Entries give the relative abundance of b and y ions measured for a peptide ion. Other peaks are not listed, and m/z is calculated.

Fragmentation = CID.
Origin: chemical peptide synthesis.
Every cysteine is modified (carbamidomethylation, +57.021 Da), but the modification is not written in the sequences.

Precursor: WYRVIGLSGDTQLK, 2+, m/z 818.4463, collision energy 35
[260.1969, 5] <y2>
[388.2554, 2] <y3>
[431.2375, 2] <y8++>
[488.2742, 2] <b8++>
[489.3031, 50] <y4>
[506.2510, 9] <b3>
[565.8244, 1] <y11++>
[574.2984, 5] <b10++>
[604.3301, 4] <y5>
[605.3195, 9] <b4>
[624.8222, 10] <b11++>
[643.8750, 8] <y12++>
[661.3515, 9] <y6>
[688.8515, 8] <b12++>
[718.4035, 30] <b5>
[725.4066, 6] <y13++>
[745.3936, 11] <b13++>
[748.3835, 20] <y7>
[775.4250, 10] <b6>
[861.4677, 7] <y8>
[888.5090, 34] <b7>
[918.4891, 28] <y9>
[975.5411, 11] <b8>
[1031.5731, 10] <y10>
[1032.5625, 7] <b9>
[1130.6416, 12] <y11>
[1147.5895, 100] <b10>
[1248.6372, 12] <b11>
[1286.7427, 2] <y12>
[1376.6957, 27] <b12>
[1489.7798, 22] <b13>

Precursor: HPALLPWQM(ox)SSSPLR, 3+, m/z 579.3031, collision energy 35
[175.1190, 3] <y1>
[235.1190, 8] <b2>
[306.1561, 3] <b3>
[315.1921, 12] <b6++>
[385.2558, 33] <y3>
[397.1973, 21] <y7++>
[408.2318, 28] <b7++>
[419.2401, 8] <b4>
[461.2266, 39] <y8++>
[472.2878, 95] <y4>
[532.3242, 78] <b5>
[545.7787, 100] <b9++>
[554.2662, 1] <y9++>
[559.3198, 47] <y5>
[589.2948, 26] <b10++>
[602.7926, 46] <y10++>
[629.3770, 8] <b6>
[632.8108, 20] <b11++>
[646.3519, 59] <y6>
[659.3347, 8] <y11++>
[676.3268, 24] <b12++>
[715.8766, 1] <y12++>
[751.3952, 5] <y13++>
[781.3952, 16] <b14++>
[793.3873, 61] <y7>
[799.9216, 3] <y14++>
[815.4563, 37] <b7>
[921.4459, 8] <y8>
[943.5148, 16] <b8>

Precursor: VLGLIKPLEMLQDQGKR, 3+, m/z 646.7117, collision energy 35
[213.1598, 3] <b2>
[244.6506, 2] <y4++>
[270.1812, 5] <b3>
[360.2354, 2] <y3>
[383.2653, 4] <b4>
[422.7354, 3] <y7++>
[488.2939, 15] <y4>
[496.3493, 2] <b5>
[547.8358, 1] <b10++>
[552.7770, 2] <y9++>
[603.3209, 10] <y5>
[604.3778, 4] <b11++>
[609.3190, 1] <y10++>
[624.4443, 2] <b6>
[657.8453, 13] <y11++>
[668.4070, 1] <b12++>
[721.8928, 23] <y12++>
[731.3795, 14] <y6>
[778.4349, 31] <y13++>
[789.9498, 1] <b14++>
[834.5811, 3] <b8>
[844.4636, 4] <y7>
[863.4876, 100] <y15++>
[882.5081, 3] <b16++>
[920.0297, 9] <y16++>
[963.6237, 5] <b9>
[975.5040, 3] <y8>
[1094.6642, 5] <b10>
[1207.7483, 1] <b11>
[1314.6835, 4] <y11>
[1450.8337, 1] <b13>

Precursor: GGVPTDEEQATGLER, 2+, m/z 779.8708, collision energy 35
[474.2671, 4] <y4>
[575.3148, 4] <y5>
[624.7888, 2] <y11++>
[646.3519, 3] <y6>
[656.2886, 2] <b7>
[673.3151, 100] <y12++>
[722.8494, 3] <y13++>
[903.4531, 3] <y8>
[913.3898, 1] <b9>
[984.4269, 2] <b10>
[1032.4956, 2] <y9>
[1085.4746, 2] <b11>
[1147.5226, 2] <y10>
[1345.6230, 3] <y12>

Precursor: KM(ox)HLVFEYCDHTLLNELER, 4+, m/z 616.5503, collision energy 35
[263.6440, 2] <b4++>
[304.1616, 2] <y2>
[313.1782, 27] <b5++>
[330.6692, 2] <y5++>
[387.2112, 12] <y6++>
[413.1966, 7] <b3>
[413.8824, 3] <y10+++>
[417.2456, 8] <y3>
[443.7533, 1] <y7++>
[451.2336, 13] <b7++>
[467.2260, 1] <y11+++>
[492.8848, 3] <b11+++>
[494.2771, 2] <y8++>
[521.5804, 4] <y12+++>
[526.2806, 19] <b4>
[532.7653, 4] <b8++>
[546.2882, 6] <y4>
[562.8066, 5] <y9++>
[564.5947, 7] <y13+++>
[601.9567, 8] <b14+++>
[625.3490, 12] <b5>
[639.9711, 4] <b15+++>
[646.6403, 4] <y15+++>
[660.3311, 13] <y5>
[670.2941, 2] <b10++>
[682.9852, 4] <b16+++>
[684.3350, 2] <y16+++>
[700.3354, 11] <y11++>
[730.0212, 5] <y17+++>
[738.8235, 4] <b11++>
[763.6942, 2] <b18+++>
[772.4174, 8] <b6>
[773.4152, 17] <y6>
[779.0330, 4] <y18+++>
[781.8670, 44] <y12++>
[789.3474, 4] <b12++>
[845.8895, 26] <b13++>
[846.3883, 15] <y13++>
[886.4993, 4] <y7>
[901.4600, 4] <b7>
[902.4315, 12] <b14++>
[919.9225, 100] <y14++>
[959.4529, 3] <b15++>
[969.4567, 5] <y15++>
[987.5469, 3] <y8>
[1023.9742, 3] <b16++>

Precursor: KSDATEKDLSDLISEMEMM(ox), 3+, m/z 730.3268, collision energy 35
[297.0937, 9] <y2>
[426.1363, 2] <y3>
[494.7509, 2] <b9++>
[503.2460, 1] <b5>
[538.2669, 2] <b10++>
[557.1768, 7] <y4>
[595.7804, 6] <b11++>
[632.2886, 3] <b6>
[652.3224, 10] <b12++>
[686.2194, 5] <y5>
[708.8644, 72] <b13++>
[752.3805, 7] <b14++>
[773.2514, 21] <y6>
[816.9018, 21] <b15++>
[875.4105, 1] <b8>
[882.4220, 24] <b16++>
[886.3355, 4] <y7>
[894.3910, 2] <y15++>
[946.9433, 68] <b17++>
[999.4196, 2] <y8>
[1012.4636, 100] <b18++>
[1030.9391, 1] <y18++>

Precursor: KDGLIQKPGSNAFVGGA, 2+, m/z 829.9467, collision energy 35
[244.1292, 8] <b2>
[303.1663, 4] <y4>
[414.2347, 10] <b4>
[450.2347, 6] <y5>
[469.2769, 1] <b9++>
[512.7929, 2] <b10++>
[521.2719, 4] <y6>
[527.3188, 32] <b5>
[569.8144, 2] <b11++>
[605.3329, 5] <b12++>
[623.3329, 1] <y13++>
[635.3148, 3] <y7>
[655.3774, 46] <b6>
[678.8671, 41] <b13++>
[679.8750, 7] <y14++>
[708.3857, 8] <y15++>
[722.3468, 5] <y8>
[728.4014, 100] <b14++>
[756.9121, 36] <b15++>
[765.8992, 6] <y16++>
[779.3682, 4] <y9>
[783.4723, 99] <b7>
[785.4229, 63] <b16++>
[876.4210, 100] <y10>
[880.5251, 5] <b8>
[937.5466, 4] <b9>
[1004.5160, 32] <y11>
[1024.5786, 6] <b10>
[1132.5746, 13] <y12>
[1138.6215, 6] <b11>
[1209.6586, 14] <b12>
[1245.6586, 15] <y13>
[1356.7271, 8] <b13>
[1358.7427, 4] <y14>
[1415.7642, 15] <y15>
[1530.7911, 7] <y16>

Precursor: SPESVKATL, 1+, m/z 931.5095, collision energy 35
[314.1347, 6] <b3>
[401.1667, 5] <b4>
[432.2816, 26] <y4>
[500.2351, 22] <b5>
[531.3501, 6] <y5>
[618.3821, 20] <y6>
[628.3301, 35] <b6>
[699.3672, 100] <b7>
[747.4247, 9] <y7>
[800.4149, 94] <b8>

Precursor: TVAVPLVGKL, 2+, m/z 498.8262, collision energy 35
[201.1234, 32] <b2>
[260.1969, 2] <y2>
[272.1605, 20] <b3>
[313.7154, 2] <y6++>
[317.2183, 9] <y3>
[371.2289, 32] <b4>
[398.7682, 2] <y8++>
[416.2867, 3] <y4>
[433.2789, 10] <b9++>
[448.3024, 1] <y9++>
[468.2816, 2] <b5>
[581.3657, 3] <b6>
[626.4236, 69] <y6>
[680.4341, 7] <b7>
[725.4920, 11] <y7>
[737.4556, 3] <b8>
[796.5291, 100] <y8>
[865.5505, 5] <b9>

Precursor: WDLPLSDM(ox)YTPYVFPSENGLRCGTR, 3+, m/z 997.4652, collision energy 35
[415.1976, 4] <b3>
[623.8015, 25] <y11++>
[625.3344, 11] <b5>
[697.3357, 39] <y12++>
[827.3934, 4] <b7>
[828.4016, 4] <y14++>
[876.9279, 71] <y15++>
[927.4518, 36] <y16++>
[933.4683, 7] <y8>
[974.4288, 4] <b8>
[1008.9835, 11] <y17++>
[1082.5011, 36] <y18++>
[1140.0146, 36] <y19++>
[1183.5306, 71] <y20++>
[1238.5398, 4] <b10>
[1240.0726, 18] <y21++>
[1288.5990, 100] <y22++>
[1345.1411, 7] <y23++>
[1402.6545, 4] <y24++>

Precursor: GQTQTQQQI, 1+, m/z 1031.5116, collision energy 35
[388.2191, 5] <y3>
[415.1936, 3] <b4>
[516.2776, 15] <y4>
[617.3253, 30] <y5>
[644.2998, 23] <b6>
[745.3839, 12] <y6>
[772.3584, 46] <b7>
[846.4316, 43] <y7>
[900.4170, 100] <b8>

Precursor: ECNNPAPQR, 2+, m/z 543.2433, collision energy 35
[175.1190, 6] <y1>
[290.0805, 4] <b2>
[303.1775, 4] <y2>
[398.7067, 2] <y7++>
[400.2303, 100] <y3>
[471.2674, 11] <y4>
[478.7220, 2] <y8++>
[518.1664, 9] <b4>
[568.3202, 57] <y5>
[615.2191, 4] <b5>
[682.3631, 5] <y6>
[686.2562, 13] <b6>
[796.4060, 6] <y7>
[911.3676, 2] <b8>
[956.4366, 3] <y8>

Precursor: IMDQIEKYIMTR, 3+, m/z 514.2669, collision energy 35
[175.1190, 3] <y1>
[245.1318, 11] <b2>
[260.6492, 4] <y4++>
[276.1666, 6] <y2>
[342.1809, 1] <y5++>
[360.1588, 3] <b3>
[406.2284, 6] <y6++>
[407.2071, 56] <y3>
[470.7497, 7] <y7++>
[488.2173, 3] <b4>
[520.2912, 10] <y4>
[527.2917, 4] <y8++>
[567.7968, 15] <b9++>
[591.3210, 10] <y9++>
[601.3014, 3] <b5>
[633.3171, 4] <b10++>
[648.8345, 73] <y10++>
[683.3545, 8] <y5>
[714.3547, 100] <y11++>
[730.3440, 6] <b6>
[858.4390, 4] <b7>
[1021.5023, 13] <b8>